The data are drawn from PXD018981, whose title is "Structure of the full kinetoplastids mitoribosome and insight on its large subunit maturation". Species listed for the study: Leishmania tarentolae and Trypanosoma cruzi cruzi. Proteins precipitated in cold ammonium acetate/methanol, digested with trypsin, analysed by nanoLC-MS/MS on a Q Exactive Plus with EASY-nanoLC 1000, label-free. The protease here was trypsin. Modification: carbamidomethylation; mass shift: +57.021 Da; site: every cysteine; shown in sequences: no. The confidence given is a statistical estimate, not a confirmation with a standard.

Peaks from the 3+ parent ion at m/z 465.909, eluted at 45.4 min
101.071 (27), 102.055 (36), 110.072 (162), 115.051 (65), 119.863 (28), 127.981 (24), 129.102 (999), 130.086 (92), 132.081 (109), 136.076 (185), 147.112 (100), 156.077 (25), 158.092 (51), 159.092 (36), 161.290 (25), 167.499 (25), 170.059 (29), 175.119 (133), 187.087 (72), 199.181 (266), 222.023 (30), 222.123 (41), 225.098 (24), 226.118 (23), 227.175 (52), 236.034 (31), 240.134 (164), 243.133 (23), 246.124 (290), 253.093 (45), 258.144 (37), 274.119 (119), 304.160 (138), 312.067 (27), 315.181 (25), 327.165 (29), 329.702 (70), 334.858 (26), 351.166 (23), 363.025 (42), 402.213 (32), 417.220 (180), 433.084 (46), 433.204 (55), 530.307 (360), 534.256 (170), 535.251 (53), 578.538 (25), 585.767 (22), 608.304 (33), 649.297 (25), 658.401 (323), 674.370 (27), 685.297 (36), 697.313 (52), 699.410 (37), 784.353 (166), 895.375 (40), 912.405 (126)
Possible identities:
- LLEKQSYTEER: 99%
Modifications: none | Theoretical neutral mass: 1394.7042 Da | Protein's organism: Leishmania tarentolae
Annotated peaks:
101.071 27 imm Q
102.055 36 imm E
110.072 162 ?
115.051 65 ?
119.863 28 ?
127.981 24 ?
129.102 999 ?
130.086 92 ?
132.081 109 ?
136.076 185 imm Y
147.112 100 ?
156.077 25 ?
158.092 51 y1-NH3
159.092 36 ?
161.290 25 ?
167.499 25 ?
170.059 29 ?
175.119 133 y1
187.087 72 ?
199.181 266 a2
222.023 30 ?
222.123 41 ?
225.098 24 ?
226.118 23 ?
227.175 52 b2
236.034 31 ?
240.134 164 ?
243.133 23 ?
246.124 290 ?
253.093 45 ?
258.144 37 ?
274.119 119 ?
304.160 138 y2
312.067 27 ?
315.181 25 ?
327.165 29 ?
329.702 70 ?
334.858 26 ?
351.166 23 ?
363.025 42 ?
402.213 32 ?
417.220 180 ?
433.084 46 ?
433.204 55 y3
530.307 360 ?
534.256 170 y4
535.251 53 ?
578.538 25 ?
585.767 22 ?
608.304 33 ?
649.297 25 ?
658.401 323 ?
674.370 27 ?
685.297 36 ?
697.313 52 y5
699.410 37 b6
784.353 166 y6
895.375 40 y7-NH3
912.405 126 y7